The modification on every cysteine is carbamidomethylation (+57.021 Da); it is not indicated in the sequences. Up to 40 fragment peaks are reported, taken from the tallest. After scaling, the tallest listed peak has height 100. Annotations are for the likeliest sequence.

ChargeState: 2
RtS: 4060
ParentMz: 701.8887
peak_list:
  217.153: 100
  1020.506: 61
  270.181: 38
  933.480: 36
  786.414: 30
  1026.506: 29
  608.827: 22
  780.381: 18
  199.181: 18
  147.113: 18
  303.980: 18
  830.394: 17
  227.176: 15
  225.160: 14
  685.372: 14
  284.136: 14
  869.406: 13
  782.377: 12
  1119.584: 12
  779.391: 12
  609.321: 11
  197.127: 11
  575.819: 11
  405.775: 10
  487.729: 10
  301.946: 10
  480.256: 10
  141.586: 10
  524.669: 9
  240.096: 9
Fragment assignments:
y1+ 147.113
b3+ 270.181
y7+ 685.372
y8+ 786.414
y9+ 933.480
y10+ 1020.506
First choice: VGLLSFTGSTHVGK
Assignment confidence: fairly high, 90%
Competing matches: none
Formula: C63H103N17O19; Calculated monoisotopic mass: 1401.7616 Da; Error: +0.9 ppm; Bonds covered: 6 of 13; From protein: Alpha-aminoadipic semialdehyde dehydrogenase isoform X1 (aldh7a1, A0AC58GIV1); Neutral mass: 1401.763 Da; Order not fixed by the main ion series: V1-L3, G8-G13

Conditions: Source species: Danio rerio. The sample: material: photoreceptor outer segments (retina); genotype: bbs1 knockout; time: adult, 5 months; extract: sucrose gradient enriched outer segments. Peptides were generated by digestion with trypsin. Precursors were fragmented using HCD; instrument: Q Exactive HF.